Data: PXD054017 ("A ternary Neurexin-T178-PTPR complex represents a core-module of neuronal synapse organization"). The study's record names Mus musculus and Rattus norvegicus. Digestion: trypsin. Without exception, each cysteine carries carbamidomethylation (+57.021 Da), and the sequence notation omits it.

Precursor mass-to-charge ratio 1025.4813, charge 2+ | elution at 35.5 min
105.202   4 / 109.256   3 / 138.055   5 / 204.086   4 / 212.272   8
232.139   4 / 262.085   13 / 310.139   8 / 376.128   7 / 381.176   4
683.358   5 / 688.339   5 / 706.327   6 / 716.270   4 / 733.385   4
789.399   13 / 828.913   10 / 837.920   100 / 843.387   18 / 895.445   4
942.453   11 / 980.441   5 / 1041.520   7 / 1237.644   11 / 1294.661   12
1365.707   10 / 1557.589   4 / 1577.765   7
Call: TCNPPDAGPVVVHCSAGVGR
Confidence: 0.99
Mods: only the fixed ones
Molecular formula: C84H136N28O28S2
Calculated monoisotopic mass: 2048.9520 Da
Bond coverage: 11 of 19
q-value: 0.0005
Measured neutral mass: 2048.948 Da
Order not fixed by the main ion series: T1-C2, P5-D6, P9-V10, C14-V18, G19-R20
Explained peaks:
105.202   4 [unassigned] / 109.256   3 [unassigned] / 138.055   5 [unassigned] / 204.086   4 [unassigned] / 212.272   8 [unassigned]
232.139   4 [y(2)] / 262.085   13 [b(2)] / 310.139   8 [PPD internal] / 376.128   7 [b(3)] / 381.176   4 [PPDA internal]
683.358   5 [y(14)(2+)] / 688.339   5 [unassigned] / 706.327   6 [y(7)] / 716.270   4 [unassigned] / 733.385   4 [unassigned]
789.399   13 [y(16)(2+)] / 828.913   10 [y(17)-18(2+)] / 837.920   100 [y(17)(2+)] / 843.387   18 [y(8)] / 895.445   4 [unassigned]
942.453   11 [y(9)] / 980.441   5 [unassigned] / 1041.520   7 [y(10)] / 1237.644   11 [y(12)] / 1294.661   12 [y(13)]
1365.707   10 [y(14)] / 1557.589   4 [unassigned] / 1577.765   7 [y(16)]